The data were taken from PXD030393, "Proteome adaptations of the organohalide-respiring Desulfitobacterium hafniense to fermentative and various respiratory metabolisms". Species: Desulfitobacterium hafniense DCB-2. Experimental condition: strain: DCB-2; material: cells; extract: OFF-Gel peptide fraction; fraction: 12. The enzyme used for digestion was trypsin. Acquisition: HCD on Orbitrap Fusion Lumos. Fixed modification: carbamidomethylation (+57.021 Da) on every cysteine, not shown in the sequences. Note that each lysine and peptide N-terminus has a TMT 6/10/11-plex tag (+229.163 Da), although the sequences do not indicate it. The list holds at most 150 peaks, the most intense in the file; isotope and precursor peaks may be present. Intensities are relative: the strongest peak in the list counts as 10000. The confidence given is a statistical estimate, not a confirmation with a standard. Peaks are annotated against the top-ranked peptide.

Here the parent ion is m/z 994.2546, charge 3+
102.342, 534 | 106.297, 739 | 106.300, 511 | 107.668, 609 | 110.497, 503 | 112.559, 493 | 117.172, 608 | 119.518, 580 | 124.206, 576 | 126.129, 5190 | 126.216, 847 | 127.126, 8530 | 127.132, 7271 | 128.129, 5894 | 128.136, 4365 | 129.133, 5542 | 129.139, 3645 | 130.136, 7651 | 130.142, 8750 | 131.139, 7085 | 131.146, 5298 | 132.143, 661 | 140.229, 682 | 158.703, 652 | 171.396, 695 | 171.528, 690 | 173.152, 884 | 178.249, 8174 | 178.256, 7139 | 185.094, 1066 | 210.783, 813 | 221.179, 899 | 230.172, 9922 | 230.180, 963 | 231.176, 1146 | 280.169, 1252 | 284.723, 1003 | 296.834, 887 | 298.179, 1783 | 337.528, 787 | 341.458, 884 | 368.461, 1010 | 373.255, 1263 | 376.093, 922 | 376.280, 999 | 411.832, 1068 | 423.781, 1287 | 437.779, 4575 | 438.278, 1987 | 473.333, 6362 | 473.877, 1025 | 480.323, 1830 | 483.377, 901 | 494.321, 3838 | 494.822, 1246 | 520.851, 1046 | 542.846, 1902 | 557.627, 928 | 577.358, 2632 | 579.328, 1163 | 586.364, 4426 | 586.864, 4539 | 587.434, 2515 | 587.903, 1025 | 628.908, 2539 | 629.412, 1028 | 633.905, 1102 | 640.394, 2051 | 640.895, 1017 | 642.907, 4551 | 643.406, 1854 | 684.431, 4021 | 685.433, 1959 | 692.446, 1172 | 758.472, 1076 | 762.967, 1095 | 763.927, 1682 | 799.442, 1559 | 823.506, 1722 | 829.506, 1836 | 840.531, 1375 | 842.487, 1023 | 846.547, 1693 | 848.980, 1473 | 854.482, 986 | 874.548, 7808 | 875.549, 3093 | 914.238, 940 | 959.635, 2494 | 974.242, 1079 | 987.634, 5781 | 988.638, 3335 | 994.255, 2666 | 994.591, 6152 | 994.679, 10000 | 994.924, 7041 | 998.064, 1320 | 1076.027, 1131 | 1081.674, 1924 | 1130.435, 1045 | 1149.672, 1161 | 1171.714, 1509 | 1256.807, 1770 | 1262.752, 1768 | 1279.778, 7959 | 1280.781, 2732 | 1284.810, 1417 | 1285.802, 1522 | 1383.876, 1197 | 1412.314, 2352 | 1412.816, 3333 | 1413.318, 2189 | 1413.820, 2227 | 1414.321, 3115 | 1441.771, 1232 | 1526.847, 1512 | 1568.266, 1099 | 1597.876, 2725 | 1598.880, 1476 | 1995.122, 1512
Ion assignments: y1+ +K at 376.28, y2+ +P at 473.33, y4+ +PN at 684.43, y5+ +R at 840.53, y8+ +GAI at 1081.67, y10+ +PT at 1279.78, y10++ at 640.39, y12+ +SC at 1526.85, y12++ at 763.93, y13+ +A at 1597.88, y13++ at 799.44, y14++ +V at 848.98, b1+ +K at 587.43, b3++ +GT at 373.26, b4+ +E at 874.55, b4++ at 437.78, b5+ +I at 987.63, b5++ at 494.32, b6++ +P at 542.85, b7+ +S at 1171.71, b7++ at 586.36, b8+ +L at 1284.81, b8++ at 642.91, b9+ +V at 1383.88, b9++ at 692.45, y5-NH3+ at 823.51, y10-NH3+ at 1262.75, b7-H2O++ at 577.36, b8-H2O++ at 633.91, b11-NH3++ at 762.97, b12-H2O++ at 842.49, a4+ at 846.55, a5+ at 959.64, a8+ at 1256.81, prec+++ at 994.26, internal PS at 185.09, internal IPS-H2O at 280.17, internal IPS at 298.18, whole tag at 230.17, reporter at 126.13, reporter at 127.13, reporter at 127.13, reporter at 128.13, reporter at 128.14, reporter at 129.13, reporter at 129.14, reporter at 130.14, reporter at 130.14, reporter at 131.14, reporter at 131.15, reporter 13C at 132.14, whole tag 13C at 231.18, b4++ 13C at 438.28, b5++ 13C at 494.82, b7++ 13C at 586.86, y10++ 13C at 640.90, b8++ 13C at 643.41, y4+ 13C at 685.43, b4+ 13C at 875.55, b5+ 13C at 988.64, prec+++ 13C at 994.59, prec+++ 13C2 at 994.92, y10+ 13C at 1280.78, b8+ 13C at 1285.80, y13+ 13C at 1598.88
Putative peptide: KGTEIPSLVASCPTGAIRPNPK [0.99]
Modifications: only the fixed ones
Molecular formula: C123[13C]12H229N32[15N]3O37S
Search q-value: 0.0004
Protein: Sulfite reductase, dissimilatory-type beta subunit (Dhaf_0253, B8G0Q2)
Residues: 198-219
Stretches of unproven order: G2-T3, S11-C12, P13-T14, G15-I17, P19-N20